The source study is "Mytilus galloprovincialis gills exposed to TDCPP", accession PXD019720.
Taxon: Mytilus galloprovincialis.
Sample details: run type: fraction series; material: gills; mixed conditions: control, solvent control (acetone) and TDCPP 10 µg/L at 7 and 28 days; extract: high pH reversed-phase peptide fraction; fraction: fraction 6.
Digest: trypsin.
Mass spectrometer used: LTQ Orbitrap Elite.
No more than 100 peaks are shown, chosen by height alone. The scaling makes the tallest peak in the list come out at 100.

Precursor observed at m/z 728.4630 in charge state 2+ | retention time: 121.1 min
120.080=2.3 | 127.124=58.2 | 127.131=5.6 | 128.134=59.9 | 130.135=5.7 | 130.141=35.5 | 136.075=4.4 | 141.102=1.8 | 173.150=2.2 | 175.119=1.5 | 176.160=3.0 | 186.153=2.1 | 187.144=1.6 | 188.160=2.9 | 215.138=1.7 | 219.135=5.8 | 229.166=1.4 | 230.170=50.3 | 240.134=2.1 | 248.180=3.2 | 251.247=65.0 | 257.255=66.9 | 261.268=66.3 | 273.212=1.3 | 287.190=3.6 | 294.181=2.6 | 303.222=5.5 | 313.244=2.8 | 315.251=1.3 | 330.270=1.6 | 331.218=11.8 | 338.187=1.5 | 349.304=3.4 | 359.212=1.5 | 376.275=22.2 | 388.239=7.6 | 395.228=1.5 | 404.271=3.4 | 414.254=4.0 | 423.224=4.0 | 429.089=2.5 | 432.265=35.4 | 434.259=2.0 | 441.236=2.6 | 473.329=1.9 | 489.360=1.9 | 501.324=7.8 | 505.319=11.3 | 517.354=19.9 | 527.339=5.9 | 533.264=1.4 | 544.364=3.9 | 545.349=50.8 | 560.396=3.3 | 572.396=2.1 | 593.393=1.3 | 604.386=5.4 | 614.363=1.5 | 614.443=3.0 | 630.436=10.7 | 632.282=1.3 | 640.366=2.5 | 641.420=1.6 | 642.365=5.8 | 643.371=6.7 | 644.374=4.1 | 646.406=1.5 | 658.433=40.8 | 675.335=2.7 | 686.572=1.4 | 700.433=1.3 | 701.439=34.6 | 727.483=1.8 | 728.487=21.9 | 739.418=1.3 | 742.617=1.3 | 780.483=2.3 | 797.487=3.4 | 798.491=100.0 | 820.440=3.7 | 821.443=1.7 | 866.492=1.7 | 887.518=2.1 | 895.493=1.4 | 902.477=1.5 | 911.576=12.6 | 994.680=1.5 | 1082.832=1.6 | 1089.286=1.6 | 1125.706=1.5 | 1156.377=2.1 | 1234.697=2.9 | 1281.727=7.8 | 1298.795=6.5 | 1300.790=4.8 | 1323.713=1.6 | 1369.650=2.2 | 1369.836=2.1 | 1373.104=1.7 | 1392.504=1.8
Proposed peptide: [+229.1629]-TTILPPVEK[+229.1629]
Conf.: 0.99
Other candidates: n/a
Modified residues: a TMT 6/10/11-plex tag on the N-terminus and a TMT 6/10/11-plex tag on K9; Molecular formula: C62[13C]8H120N12[15N]2O18; Theoretical neutral mass: 1454.9114 Da; Taxon: Mytilus galloprovincialis; Observed mass: 1454.911 Da
Explained peaks:
ion	m/z
tag reporter	127.124
tag reporter	127.131
tag reporter	128.134
tag reporter	130.135
tag reporter	130.141
int TI-CO	187.144
int TI	215.138
tag ion	230.170
int PPV	294.181
a1	303.222
b1	331.218
y1	376.275
a2	404.271
b2-H2O	414.254
int PPVE	423.224
b2	432.265
y2	505.319
a3	517.354
b3-H2O	527.339
b3	545.349
y3	604.386
a4	630.436
b4	658.433
y4	701.439
y5-H2O	780.483
y5	798.491
y6	911.576
y8	1125.706